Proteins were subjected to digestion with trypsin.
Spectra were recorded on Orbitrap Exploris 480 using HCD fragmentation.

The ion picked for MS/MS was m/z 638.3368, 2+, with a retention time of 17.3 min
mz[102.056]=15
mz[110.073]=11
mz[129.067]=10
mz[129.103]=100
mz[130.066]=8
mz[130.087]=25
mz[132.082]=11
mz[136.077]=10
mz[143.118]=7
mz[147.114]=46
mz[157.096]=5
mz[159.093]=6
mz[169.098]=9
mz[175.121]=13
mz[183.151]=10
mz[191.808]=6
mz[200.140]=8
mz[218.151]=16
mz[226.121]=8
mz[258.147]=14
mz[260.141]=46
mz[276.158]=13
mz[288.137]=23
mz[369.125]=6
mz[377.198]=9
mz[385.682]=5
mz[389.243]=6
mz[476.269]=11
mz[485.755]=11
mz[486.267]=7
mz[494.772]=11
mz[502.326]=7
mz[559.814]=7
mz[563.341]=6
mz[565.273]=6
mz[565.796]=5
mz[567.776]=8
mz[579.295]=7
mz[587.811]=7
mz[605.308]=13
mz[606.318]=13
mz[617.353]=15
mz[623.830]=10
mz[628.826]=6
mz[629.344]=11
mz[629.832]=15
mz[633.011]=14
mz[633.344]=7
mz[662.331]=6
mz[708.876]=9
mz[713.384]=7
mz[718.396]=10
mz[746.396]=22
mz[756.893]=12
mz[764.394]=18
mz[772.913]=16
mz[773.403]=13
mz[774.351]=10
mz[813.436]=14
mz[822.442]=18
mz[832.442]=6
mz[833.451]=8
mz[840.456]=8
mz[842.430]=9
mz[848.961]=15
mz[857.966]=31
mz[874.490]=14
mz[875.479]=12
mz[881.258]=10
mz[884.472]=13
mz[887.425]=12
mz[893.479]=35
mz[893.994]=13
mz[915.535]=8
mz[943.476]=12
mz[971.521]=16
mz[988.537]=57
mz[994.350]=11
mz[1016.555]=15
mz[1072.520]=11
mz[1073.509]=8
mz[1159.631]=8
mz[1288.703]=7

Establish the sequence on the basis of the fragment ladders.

Converting the precursor at m/z 638.3368 (2+) to neutral mass gives 1274.659 Da.

y series | from C-terminus | start H2O + H+ (19.018):
y1 147.114: +128.096 = K
y2 276.158: +129.044 = E
y3 389.243: +113.085 = L/I
y4 502.326: +113.083 = L/I
y5 617.353: +115.027 = D
y6 746.396: +129.043 = E
y7 874.490: +128.094 = K
y8 988.537: +114.047 = N
Whole peptide (MH+) minus the last y ion: 287.13 = a gap that fits M + R, or T + W (order open)

The b ladder begins at 1.007 (a proton) and is read from the N-terminus:
b2 288.137: +287.130 = a gap that fits M + R, or T + W (order open)
b ion 774.351: +486.214 = an unread stretch
b ion 887.425: +113.074 = L/I
Step from the last b ion to MH+ less water: 370.23 = an unread stretch

From these steps alone: <287.130>NKEDLLEK. Read L as L or I.

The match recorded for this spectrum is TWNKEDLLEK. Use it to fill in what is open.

287.130 Da is TW, whose residues add up to 287.127.
Its calculated mass is 1274.651 Da, and the precursor gives 1274.659.

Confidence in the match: near certain
Peak assignments:
y1-18 129.103
y8 988.537
a2 260.141
y1 147.114
y1-17 130.087
b2 288.137
y6 746.396
y8-17 971.521
Imm-E 102.056
y5 617.353
y2-18 258.147
y7 874.490
y2 276.158
b7 887.425
y8^2+ 494.772
b6 774.351
y9-17^2+ 579.295
y9^2+ 587.811
y4 502.326
y3 389.243
Imm-W 159.093
b9^2+ 565.273